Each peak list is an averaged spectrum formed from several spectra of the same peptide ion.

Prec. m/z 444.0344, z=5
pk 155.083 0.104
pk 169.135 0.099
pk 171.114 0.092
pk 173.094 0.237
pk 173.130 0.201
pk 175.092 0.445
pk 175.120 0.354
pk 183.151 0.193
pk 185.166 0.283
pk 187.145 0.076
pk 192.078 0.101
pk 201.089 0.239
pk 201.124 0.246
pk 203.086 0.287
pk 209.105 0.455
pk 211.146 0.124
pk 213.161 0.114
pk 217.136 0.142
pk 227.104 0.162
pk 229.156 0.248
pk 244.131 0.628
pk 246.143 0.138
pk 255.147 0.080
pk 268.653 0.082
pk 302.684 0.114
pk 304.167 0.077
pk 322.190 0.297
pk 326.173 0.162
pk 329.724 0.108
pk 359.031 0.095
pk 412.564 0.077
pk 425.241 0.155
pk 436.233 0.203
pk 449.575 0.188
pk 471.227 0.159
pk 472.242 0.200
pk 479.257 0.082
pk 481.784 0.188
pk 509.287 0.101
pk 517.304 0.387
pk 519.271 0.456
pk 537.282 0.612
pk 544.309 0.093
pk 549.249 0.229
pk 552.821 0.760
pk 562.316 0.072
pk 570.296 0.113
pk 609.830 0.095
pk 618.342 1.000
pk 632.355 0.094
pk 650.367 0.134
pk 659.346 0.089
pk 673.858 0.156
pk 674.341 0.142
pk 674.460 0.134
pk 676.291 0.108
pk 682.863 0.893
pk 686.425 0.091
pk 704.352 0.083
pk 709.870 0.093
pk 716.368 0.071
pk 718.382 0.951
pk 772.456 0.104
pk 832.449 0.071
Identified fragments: y1 (175.120); y6++ (425.241); y7++ (481.784); y8++ (517.304); y9++ (552.821); y10++ (618.342); y10+++ (412.564); y11++ (682.863); y12++ (718.382); y12+++ (479.257); b2 (209.105); b3 (322.190); b4 (436.233); b5 (537.282); b6 (650.367); y5-NH3 (704.352); y6-NH3 (832.449); y9-NH3++ (544.309); y10-NH3++ (609.830); y11-H2O++ (673.858); y12-NH3++ (709.870); b5-H2O (519.271); b6-H2O (632.355); a5 (509.287); int AE-CO (173.094); int MA-CO (175.092); int AE (201.089); int MA (203.086)
Best candidate: AHLNTLMAEMAALKENFRR (prob. 0.99)
Calculated mass: 2215.1354 Da; Cleavages seen: 13 of 18; Source protein: Uncharacterized HTH-type transcriptional regulator YieP (yieP, P31475); Organism: Escherichia coli; Order not fixed by the main ion series: A1-H2, K14-R18

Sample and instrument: Organism(s): Escherichia coli. Peptides were fragmented with HCD.